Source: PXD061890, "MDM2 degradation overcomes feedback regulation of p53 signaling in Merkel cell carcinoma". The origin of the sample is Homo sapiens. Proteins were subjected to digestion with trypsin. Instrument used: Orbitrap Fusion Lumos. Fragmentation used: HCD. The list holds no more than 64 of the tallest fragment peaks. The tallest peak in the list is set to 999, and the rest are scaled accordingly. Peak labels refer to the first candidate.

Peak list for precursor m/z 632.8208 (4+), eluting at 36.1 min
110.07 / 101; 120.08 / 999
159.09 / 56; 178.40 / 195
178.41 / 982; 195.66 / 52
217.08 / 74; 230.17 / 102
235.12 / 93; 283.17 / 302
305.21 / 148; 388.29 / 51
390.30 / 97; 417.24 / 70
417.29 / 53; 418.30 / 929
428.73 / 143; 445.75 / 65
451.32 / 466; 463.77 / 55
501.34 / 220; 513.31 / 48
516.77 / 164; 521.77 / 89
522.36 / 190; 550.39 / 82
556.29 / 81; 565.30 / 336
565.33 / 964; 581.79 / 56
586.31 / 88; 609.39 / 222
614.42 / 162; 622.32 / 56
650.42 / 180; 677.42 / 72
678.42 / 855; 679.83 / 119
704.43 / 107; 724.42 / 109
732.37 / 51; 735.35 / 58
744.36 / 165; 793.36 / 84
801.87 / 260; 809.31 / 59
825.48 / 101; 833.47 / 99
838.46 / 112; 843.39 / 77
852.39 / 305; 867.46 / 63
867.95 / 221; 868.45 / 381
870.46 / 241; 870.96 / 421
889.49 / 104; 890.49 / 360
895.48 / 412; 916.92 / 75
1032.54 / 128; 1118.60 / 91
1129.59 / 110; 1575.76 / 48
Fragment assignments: 451.32: y1 +K[TMTpro] | 522.36: y2 +A | 609.39: y3 +S | 724.42: y4 +D | 838.46: y5 +N | 895.48: y6 +G | 1032.54: y7 +H | 516.77: y7++ | 1129.59: y8 +P | 565.30: y8++ | 622.32: y9++ +N | 679.83: y10++ +D | 744.36: y11++ +E | 801.87: y12++ +N[Deamidated] | 852.39: y13++ +T | 418.30: b1 +[TMTpro]-I | 565.33: b2 +M[Oxidation] | 678.42: b3 +L | 825.48: b4 +F | 556.29: y8-H2O++ | 735.35: y11-H2O++ | 793.36: y12-NH3++ | 843.39: y13-H2O++ | 916.92: y14-H2O++ | 501.34: b2-CH4SO | 614.42: b3-CH4SO | 390.30: a1 | 650.42: a3 | 217.08: TN[Deamidated] internal | 235.12: PH internal | 110.07: immonium H | 120.08: immonium F | 305.21: tag ion
Peptide call: [TMTpro]-IM[Oxidation]LFTN[Deamidated]EDNPHGNDSAK[TMTpro]
Probability correct: 0.99
Chemical formula: C96[13C]14H172N24[15N]4O37S
Mass error: +1.2 ppm